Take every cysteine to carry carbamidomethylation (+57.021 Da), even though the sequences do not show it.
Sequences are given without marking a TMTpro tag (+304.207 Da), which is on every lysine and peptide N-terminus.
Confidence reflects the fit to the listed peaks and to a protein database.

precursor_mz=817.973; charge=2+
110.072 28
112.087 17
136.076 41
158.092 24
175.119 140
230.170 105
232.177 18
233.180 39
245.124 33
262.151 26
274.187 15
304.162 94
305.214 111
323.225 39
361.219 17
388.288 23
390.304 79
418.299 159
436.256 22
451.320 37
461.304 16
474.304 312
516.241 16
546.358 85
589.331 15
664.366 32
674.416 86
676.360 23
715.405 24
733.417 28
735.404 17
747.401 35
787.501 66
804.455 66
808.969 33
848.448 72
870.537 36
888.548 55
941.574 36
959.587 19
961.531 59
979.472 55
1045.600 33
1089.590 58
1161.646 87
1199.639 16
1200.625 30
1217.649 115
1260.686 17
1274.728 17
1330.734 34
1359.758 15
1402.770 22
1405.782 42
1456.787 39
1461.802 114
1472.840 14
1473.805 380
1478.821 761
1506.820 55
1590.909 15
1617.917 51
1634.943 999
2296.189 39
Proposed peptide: LQQLTASDLVSR - very high, 99%
Molecular formula: C64[13C]7H124N18[15N]2O23; Calculated mass: 1633.9324 Da; Bonds covered: 11 of 11; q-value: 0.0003; Protein match: Selenoprotein O (SELENOO, A0A9F3W2V0); Position in protein: 448-459; Organism: Python bivittatus; Precursor neutral mass: 1633.931 Da
Fragment annotation: imm(R-NH3) (112.087); y1-NH3 (158.092); y1 (175.119); y2-NH3 (245.124); y2 (262.151); tag ion (305.214); y3 (361.219); a1 (390.304); b1 (418.299); y4 (474.304); b2 (546.358); y5 (589.331); b3 (674.416); y6 (676.360); y7 (747.401); b4 (787.501); parent-H2O^2+ (808.969); y8 (848.448); b5-H2O (870.537); b5 (888.548); b6-H2O (941.574); b6 (959.587); y9 (961.531); y10 (1089.590); b8 (1161.646); y11-H2O (1199.639); y11-NH3 (1200.625); y11 (1217.649); b9 (1274.728); parent (1634.943)

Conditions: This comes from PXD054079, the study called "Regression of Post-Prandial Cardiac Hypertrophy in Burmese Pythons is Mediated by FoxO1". Sample species: Python bivittatus. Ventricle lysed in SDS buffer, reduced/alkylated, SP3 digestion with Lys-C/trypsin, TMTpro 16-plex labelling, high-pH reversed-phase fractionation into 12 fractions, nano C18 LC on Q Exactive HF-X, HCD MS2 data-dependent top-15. The sample: material: heart ventricle tissue; mixed: pooled feeding timepoints (TMT multiplex). Digestion protease: trypsin. MS used: Q Exactive HF-X. Multiply charged fragments may be listed at their singly charged m/z, since the data were charge-deconvoluted.